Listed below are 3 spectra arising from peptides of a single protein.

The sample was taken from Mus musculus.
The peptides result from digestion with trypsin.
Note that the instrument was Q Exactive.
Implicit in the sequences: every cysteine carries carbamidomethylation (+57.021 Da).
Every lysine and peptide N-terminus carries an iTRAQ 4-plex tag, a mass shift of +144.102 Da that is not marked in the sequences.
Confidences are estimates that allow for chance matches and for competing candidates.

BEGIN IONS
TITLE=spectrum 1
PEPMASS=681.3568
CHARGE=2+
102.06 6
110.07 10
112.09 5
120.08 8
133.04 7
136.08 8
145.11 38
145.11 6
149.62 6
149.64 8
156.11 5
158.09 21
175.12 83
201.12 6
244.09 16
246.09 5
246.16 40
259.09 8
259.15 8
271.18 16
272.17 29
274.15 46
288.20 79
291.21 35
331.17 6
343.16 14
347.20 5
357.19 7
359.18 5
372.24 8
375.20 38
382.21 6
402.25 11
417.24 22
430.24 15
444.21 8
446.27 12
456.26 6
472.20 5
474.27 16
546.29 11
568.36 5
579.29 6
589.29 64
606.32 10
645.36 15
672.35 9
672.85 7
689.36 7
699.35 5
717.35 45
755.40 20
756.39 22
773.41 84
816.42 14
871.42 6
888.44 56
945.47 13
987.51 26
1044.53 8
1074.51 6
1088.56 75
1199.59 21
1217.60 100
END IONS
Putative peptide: ETVDQVEELR
P(correct): 99%
Identified fragments: 175.12 y1; 288.20 y2; 417.24 y3; 546.29 y4; 645.36 y5; 773.41 y6; 888.44 y7; 987.51 y8; 1088.56 y9; 274.15 b1; 375.20 b2; 474.27 b3; 589.29 b4; 717.35 b5; 816.42 b6; 945.47 b7; 1074.51 b8; 158.09 y1-NH3; 271.18 y2-NH3; 755.40 y6-H2O; 756.39 y6-NH3; 871.42 y7-NH3; 357.19 b2-H2O; 456.26 b3-H2O; 699.35 b5-H2O; 246.16 a1; 347.20 a2; 446.27 a3; 689.36 a5; 672.35 p-H2O++; 672.85 p-NH3++; 201.12 internal TV; 244.09 internal DQ; 259.09 internal EE; 343.16 internal VDQ; 444.21 internal TVDQ; 472.20 internal DQVE; 102.06 imm. E; 112.09 imm. R-NH3; 145.11 intact tag

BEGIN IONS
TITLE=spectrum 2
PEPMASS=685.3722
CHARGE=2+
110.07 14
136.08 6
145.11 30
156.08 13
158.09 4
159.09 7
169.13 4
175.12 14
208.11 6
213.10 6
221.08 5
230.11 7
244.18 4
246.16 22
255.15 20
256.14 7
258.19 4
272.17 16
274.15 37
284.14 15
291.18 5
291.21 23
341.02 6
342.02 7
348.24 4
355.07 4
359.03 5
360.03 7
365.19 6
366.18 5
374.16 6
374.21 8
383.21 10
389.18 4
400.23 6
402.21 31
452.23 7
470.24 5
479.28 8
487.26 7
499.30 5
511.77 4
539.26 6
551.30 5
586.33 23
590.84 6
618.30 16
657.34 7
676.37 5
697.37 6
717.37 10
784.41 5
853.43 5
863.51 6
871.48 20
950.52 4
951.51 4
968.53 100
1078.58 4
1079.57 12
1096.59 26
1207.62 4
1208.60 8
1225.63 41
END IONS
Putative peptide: EQPWVSVQPR
P(correct): 99%
Identified fragments: 175.12 y1; 272.17 y2; 400.23 y3; 499.30 y4; 586.33 y5; 871.48 y7; 968.53 y8; 1096.59 y9; 274.15 b1; 402.21 b2; 784.41 b5; 158.09 y1-NH3; 255.15 y2-NH3; 383.21 y3-NH3; 950.52 y8-H2O; 951.51 y8-NH3; 1078.58 y9-H2O; 1079.57 y9-NH3; 853.43 b6-H2O; 246.16 a1; 374.21 a2; 676.37 p-H2O++; 256.14 internal PW-CO; 284.14 internal PW; 470.24 internal PWVS; 697.37 internal PWVSVQ; 159.09 imm. W; 145.11 intact tag

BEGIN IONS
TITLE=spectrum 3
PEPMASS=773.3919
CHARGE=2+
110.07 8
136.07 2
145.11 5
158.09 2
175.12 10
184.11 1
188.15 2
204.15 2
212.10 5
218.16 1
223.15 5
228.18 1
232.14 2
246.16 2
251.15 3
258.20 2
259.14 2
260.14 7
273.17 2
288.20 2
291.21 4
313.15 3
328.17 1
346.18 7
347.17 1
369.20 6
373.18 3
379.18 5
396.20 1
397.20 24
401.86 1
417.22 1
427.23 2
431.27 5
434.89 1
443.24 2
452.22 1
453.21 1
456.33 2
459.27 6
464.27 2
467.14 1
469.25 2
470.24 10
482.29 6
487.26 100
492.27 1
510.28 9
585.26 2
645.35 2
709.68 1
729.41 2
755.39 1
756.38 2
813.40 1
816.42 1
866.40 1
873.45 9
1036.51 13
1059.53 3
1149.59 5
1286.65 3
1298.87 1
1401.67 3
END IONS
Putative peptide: DHLYGTLDPNTR
P(correct): 99%
Identified fragments: 175.12 y1; 487.26 y4; 816.42 y7; 873.45 y8; 1036.51 y9; 1149.59 y10; 1286.65 y11; 260.14 b1; 397.20 b2; 510.28 b3; 1059.53 b8; 158.09 y1-NH3; 259.14 y2-NH3; 373.18 y3-NH3; 469.25 y4-H2O; 470.24 y4-NH3; 585.26 y5-NH3; 379.18 b2-H2O; 492.27 b3-H2O; 813.40 b6-H2O; 232.14 a1; 369.20 a2; 482.29 a3; 184.11 internal PN-CO; 212.10 internal PN; 223.15 internal HL-CO; 251.15 internal HL; 313.15 internal PNT; 110.07 imm. H; 136.07 imm. Y; 145.11 intact tag

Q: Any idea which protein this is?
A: Cytoplasmic dynein 1 heavy chain 1 (Dync1h1, Q9JHU4).